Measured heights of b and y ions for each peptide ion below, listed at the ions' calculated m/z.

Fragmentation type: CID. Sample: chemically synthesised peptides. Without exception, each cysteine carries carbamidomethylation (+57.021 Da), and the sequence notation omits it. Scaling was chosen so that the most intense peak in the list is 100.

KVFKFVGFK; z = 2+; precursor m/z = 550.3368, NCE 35
{971.5713, 64%} [y8+]
{953.5607, 26%} [b8+]
{872.5029, 100%} [y7+]
{806.4923, 5%} [b7+]
{749.4709, 9%} [b6+]
{725.4344, 19%} [y6+]
{650.4025, 3%} [b5+]
{597.3395, 26%} [y5+]
{503.3340, 9%} [b4+]
{486.2893, 36%} [y8++]
{477.2840, 5%} [b8++]
{450.2711, 11%} [y4+]
{436.7551, 10%} [y7++]
{403.7498, 1%} [b7++]
{375.2391, 5%} [b3+]
{363.2209, 1%} [y6++]
{351.2027, 12%} [y3+]
{325.7049, 1%} [b5++]
{299.1734, 1%} [y5++]
{294.1812, 4%} [y2+]
{252.1707, 1%} [b4++]
{228.1707, 5%} [b2+]

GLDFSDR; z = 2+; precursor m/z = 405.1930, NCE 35
{639.2733, 100%} [y5+]
{635.2672, 1%} [b6+]
{524.2463, 28%} [y4+]
{520.2402, 2%} [b5+]
{433.2082, 9%} [b4+]
{377.1779, 17%} [y3+]
{376.6823, 1%} [y6++]
{320.1403, 5%} [y5++]
{290.1459, 3%} [y2+]
{286.1397, 22%} [b3+]
{262.6268, 1%} [y4++]
{175.1190, 2%} [y1+]
{171.1128, 28%} [b2+]

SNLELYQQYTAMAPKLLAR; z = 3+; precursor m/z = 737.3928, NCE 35
{1653.8782, 1%} [y14+]
{1513.6991, 1%} [b13+]
{1442.6620, 1%} [b12+]
{1362.7562, 1%} [y12+]
{1311.6216, 1%} [b11+]
{1240.5845, 1%} [b10+]
{1234.6976, 1%} [y11+]
{1139.5367, 1%} [b9+]
{1071.6343, 2%} [y10+]
{1062.0696, 1%} [y18++]
{1018.5297, 1%} [b18++]
{1005.0480, 33%} [y17++]
{983.0112, 2%} [b17++]
{976.4734, 2%} [b8+]
{970.5866, 2%} [y9+]
{948.5060, 82%} [y16++]
{926.4691, 1%} [b16++]
{899.5495, 3%} [y8+]
{883.9847, 85%} [y15++]
{869.9271, 1%} [b15++]
{848.4149, 2%} [b7+]
{827.4427, 100%} [y14++]
{768.5090, 3%} [y7+]
{745.9110, 11%} [y13++]
{720.3563, 16%} [b6+]
{697.4719, 7%} [y6+]
{681.8818, 13%} [y12++]
{617.8525, 3%} [y11++]
{600.4191, 1%} [y5+]
{557.2930, 12%} [b5+]
{536.3208, 3%} [y10++]
{485.7970, 4%} [y9++]
{472.3242, 1%} [y4+]
{450.2784, 1%} [y8++]
{444.2089, 8%} [b4+]
{384.7581, 6%} [y7++]
{359.2401, 1%} [y3+]
{349.2396, 2%} [y6++]
{315.1663, 8%} [b3+]
{300.7132, 1%} [y5++]
{246.1561, 1%} [y2+]
{202.0822, 1%} [b2+]

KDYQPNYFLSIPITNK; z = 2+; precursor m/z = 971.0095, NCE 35
{1812.9166, 4%} [y15+]
{1794.9061, 1%} [b15+]
{1697.8898, 5%} [y14+]
{1680.8632, 5%} [b14+]
{1579.8156, 13%} [b13+]
{1534.8264, 3%} [y13+]
{1466.7314, 1%} [b12+]
{1406.7678, 82%} [y12+]
{1369.6787, 100%} [b11+]
{1309.7151, 3%} [y11+]
{1256.5946, 9%} [b10+]
{1195.6721, 7%} [y10+]
{1169.5626, 20%} [b9+]
{1056.4785, 9%} [b8+]
{1032.6088, 22%} [y9+]
{909.4101, 12%} [b7+]
{906.9620, 2%} [y15++]
{885.5404, 14%} [y8+]
{849.4485, 3%} [y14++]
{840.9352, 2%} [b14++]
{790.4114, 1%} [b13++]
{772.4564, 20%} [y7+]
{767.9169, 1%} [y13++]
{746.3468, 5%} [b6+]
{733.8694, 1%} [b12++]
{703.8876, 2%} [y12++]
{685.4243, 9%} [y6+]
{685.3430, 9%} [b11++]
{655.3611, 1%} [y11++]
{632.3038, 2%} [b5+]
{628.8010, 1%} [b10++]
{598.3397, 1%} [y10++]
{585.2849, 1%} [b9++]
{572.3402, 100%} [y5+]
{535.2511, 8%} [b4+]
{475.2875, 2%} [y4+]
{443.2738, 1%} [y8++]
{407.1925, 4%} [b3+]
{362.2034, 14%} [y3+]

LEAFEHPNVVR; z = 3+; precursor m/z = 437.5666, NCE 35
{1037.5051, 1%} [b9+]
{997.5214, 1%} [y8+]
{850.4530, 1%} [y7+]
{824.3937, 1%} [b7+]
{727.3409, 4%} [b6+]
{721.4104, 3%} [y6+]
{599.3042, 56%} [y10++]
{590.2820, 16%} [b5+]
{584.3515, 12%} [y5+]
{568.7904, 1%} [b10++]
{534.7829, 100%} [y9++]
{519.2562, 1%} [b9++]
{499.2643, 1%} [y8++]
{487.2987, 1%} [y4+]
{461.2395, 1%} [b4+]
{412.7005, 1%} [b7++]
{373.2558, 1%} [y3+]
{314.1711, 7%} [b3+]
{274.1874, 1%} [y2+]
{244.1530, 6%} [y4++]
{243.1339, 61%} [b2+]
{187.1315, 1%} [y3++]
{175.1190, 1%} [y1+]
{137.5973, 1%} [y2++]

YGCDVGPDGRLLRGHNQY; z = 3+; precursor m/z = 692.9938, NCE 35
{1459.7111, 1%} [b13+]
{1328.6818, 1%} [y11+]
{1303.6100, 1%} [b12+]
{1213.6549, 1%} [y10+]
{1190.5259, 1%} [b11+]
{1156.6334, 1%} [y9+]
{1077.4418, 1%} [b10+]
{1000.5323, 1%} [y8+]
{957.4554, 28%} [y17++]
{948.4501, 7%} [b17++]
{928.9446, 25%} [y16++]
{921.3407, 4%} [b9+]
{887.4482, 1%} [y7+]
{884.4208, 12%} [b16++]
{864.3193, 6%} [b8+]
{848.9293, 38%} [y15++]
{827.3994, 14%} [b15++]
{791.4158, 51%} [y14++]
{774.3641, 2%} [y6+]
{758.8699, 3%} [b14++]
{749.2923, 1%} [b7+]
{741.8817, 100%} [y13++]
{730.3592, 1%} [b13++]
{713.3709, 15%} [y12++]
{664.8445, 2%} [y11++]
{652.3086, 4%} [b12++]
{652.2396, 4%} [b6+]
{618.2631, 1%} [y5+]
{607.3311, 23%} [y10++]
{595.2181, 12%} [b5+]
{578.8203, 1%} [y9++]
{561.2416, 1%} [y4+]
{539.2245, 1%} [b10++]
{500.7698, 1%} [y8++]
{496.1497, 9%} [b4+]
{444.2278, 1%} [y7++]
{424.1827, 1%} [y3+]
{381.1227, 6%} [b3+]
{310.1397, 1%} [y2+]
{281.1244, 1%} [y4++]
{221.0921, 1%} [b2+]

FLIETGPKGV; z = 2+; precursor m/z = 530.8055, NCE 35
{943.5247, 4%} [b9+]
{913.5353, 3%} [y9+]
{886.5033, 10%} [b8+]
{800.4512, 100%} [y8+]
{758.4083, 1%} [b7+]
{687.3672, 43%} [y7+]
{661.3555, 5%} [b6+]
{604.3341, 10%} [b5+]
{558.3246, 34%} [y6+]
{503.2864, 14%} [b4+]
{472.2660, 10%} [b9++]
{457.2769, 30%} [y5+]
{457.2713, 30%} [y9++]
{443.7553, 2%} [b8++]
{400.7292, 20%} [y8++]
{400.2554, 20%} [y4+]
{374.2438, 11%} [b3+]
{344.1872, 1%} [y7++]
{303.2027, 1%} [y3+]
{261.1598, 46%} [b2+]
{229.1421, 1%} [y5++]
{175.1077, 3%} [y2+]

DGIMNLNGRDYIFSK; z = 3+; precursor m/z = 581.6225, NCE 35
{1249.5630, 1%} [b11+]
{1099.5531, 1%} [y9+]
{1086.4996, 1%} [b10+]
{928.4887, 1%} [y7+]
{815.3716, 1%} [b8+]
{814.4167, 1%} [y14++]
{798.8774, 1%} [b14++]
{785.9059, 4%} [y13++]
{772.3876, 1%} [y6+]
{758.3502, 1%} [b7+]
{755.3614, 1%} [b13++]
{729.3639, 100%} [y12++]
{681.8271, 1%} [b12++]
{663.8437, 15%} [y11++]
{657.3607, 1%} [y5+]
{644.3073, 1%} [b6+]
{625.2852, 1%} [b11++]
{606.8222, 4%} [y10++]
{550.2802, 9%} [y9++]
{543.7535, 1%} [b10++]
{531.2231, 1%} [b5+]
{494.2973, 1%} [y4+]
{493.2587, 3%} [y8++]
{464.7480, 1%} [y7++]
{417.1802, 1%} [b4+]
{381.2133, 1%} [y3+]
{329.1840, 1%} [y5++]
{286.1397, 7%} [b3+]
{234.1448, 1%} [y2+]
{173.0557, 1%} [b2+]

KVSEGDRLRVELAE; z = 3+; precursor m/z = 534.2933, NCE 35
{1157.6273, 1%} [y10+]
{1140.6484, 1%} [b10+]
{1100.6058, 1%} [y9+]
{985.5789, 1%} [y8+]
{885.4789, 1%} [b8+]
{829.4778, 1%} [y7+]
{772.3948, 1%} [b7+]
{736.8888, 95%} [y13++]
{727.4097, 31%} [b13++]
{716.3937, 1%} [y6+]
{691.8912, 5%} [b12++]
{687.3546, 100%} [y12++]
{643.8386, 5%} [y11++]
{635.3491, 4%} [b11++]
{616.2937, 3%} [b6+]
{579.3173, 10%} [y10++]
{570.8278, 2%} [b10++]
{560.2926, 1%} [y5+]
{550.8066, 1%} [y9++]
{521.2936, 1%} [b9++]
{501.2667, 1%} [b5+]
{493.2931, 20%} [y8++]
{461.2242, 2%} [y4+]
{444.2453, 1%} [b4+]
{443.2431, 1%} [b8++]
{415.2425, 1%} [y7++]
{386.7010, 1%} [b7++]
{332.1816, 1%} [y3+]
{315.2027, 1%} [b3+]
{251.1370, 1%} [b5++]
{228.1707, 1%} [b2+]
{219.0975, 2%} [y2+]
{148.0604, 1%} [y1+]

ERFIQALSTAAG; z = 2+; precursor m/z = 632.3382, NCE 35
{1117.6000, 5%} [b10+]
{1046.5629, 6%} [b9+]
{978.5255, 1%} [y10+]
{945.5153, 7%} [b8+]
{858.4832, 33%} [b7+]
{831.4570, 1%} [y9+]
{745.3992, 5%} [b6+]
{718.3730, 3%} [y8+]
{674.3621, 7%} [b5+]
{594.8222, 100%} [b11++]
{590.3144, 4%} [y7+]
{567.8170, 1%} [y11++]
{559.3036, 33%} [b10++]
{546.3035, 5%} [b4+]
{523.7851, 2%} [b9++]
{519.2773, 4%} [y6+]
{473.2613, 1%} [b8++]
{433.2194, 1%} [b3+]
{429.7452, 3%} [b7++]
{406.1932, 12%} [y5+]
{373.2032, 1%} [b6++]
{319.1612, 2%} [y4+]
{286.1510, 1%} [b2+]
{218.1135, 1%} [y3+]

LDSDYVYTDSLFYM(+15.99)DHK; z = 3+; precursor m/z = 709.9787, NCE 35
{1435.6199, 1%} [y11+]
{1272.5630, 2%} [b11+]
{1272.5565, 2%} [y10+]
{1171.5088, 1%} [y9+]
{1159.4790, 1%} [b10+]
{1072.4469, 1%} [b9+]
{1056.4819, 2%} [y8+]
{1007.9224, 19%} [y16++]
{991.4117, 1%} [b16++]
{969.4499, 1%} [y7+]
{950.4089, 100%} [y15++]
{856.3723, 6%} [b7+]
{856.3658, 6%} [y6+]
{849.3795, 26%} [y13++]
{767.8478, 27%} [y12++]
{718.3135, 14%} [y11++]
{693.3090, 8%} [b6+]
{636.7819, 4%} [y10++]
{594.2406, 6%} [b5+]
{586.2581, 1%} [y9++]
{546.2341, 2%} [y4+]
{528.7446, 2%} [y8++]
{431.1772, 2%} [b4+]
{428.6866, 1%} [y6++]
{399.1987, 1%} [y3+]
{355.1523, 1%} [y5++]
{316.1503, 2%} [b3+]
{284.1717, 1%} [y2+]
{229.1183, 7%} [b2+]